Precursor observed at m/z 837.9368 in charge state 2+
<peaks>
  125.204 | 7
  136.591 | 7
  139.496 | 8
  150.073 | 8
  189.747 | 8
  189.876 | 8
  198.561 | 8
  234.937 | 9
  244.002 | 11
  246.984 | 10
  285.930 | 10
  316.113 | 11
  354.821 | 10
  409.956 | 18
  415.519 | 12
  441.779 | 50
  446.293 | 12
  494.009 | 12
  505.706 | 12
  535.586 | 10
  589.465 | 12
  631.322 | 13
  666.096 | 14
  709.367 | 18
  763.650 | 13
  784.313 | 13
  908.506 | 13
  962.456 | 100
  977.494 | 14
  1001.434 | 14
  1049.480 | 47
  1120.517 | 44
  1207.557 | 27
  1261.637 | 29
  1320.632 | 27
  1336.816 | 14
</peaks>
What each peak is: 962.46 y9; 1049.48 y10; 1120.52 y11; 1207.56 y12; 1320.63 y13
Suggested sequence: ILQLSASPSSSTDVNR, 0.90
PTMs: none
Formula: C69H119N21O27
Precursor error: +0.4 ppm
Bonds covered: 5 of 15
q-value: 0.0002
Precursor neutral mass: 1673.859 Da
Order taken from the database: I1-Q3, P8-R16

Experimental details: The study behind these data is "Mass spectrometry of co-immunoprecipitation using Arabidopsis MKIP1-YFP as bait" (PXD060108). The sample was taken from Arabidopsis thaliana. Sample conditions: strain: Col-0; extract: anti-YFP co-immunoprecipitate. Enzyme: trypsin. The data come from Q Exactive. These are deconvoluted peaks, so an ion of higher charge, the precursor included, can appear at its 1+ m/z.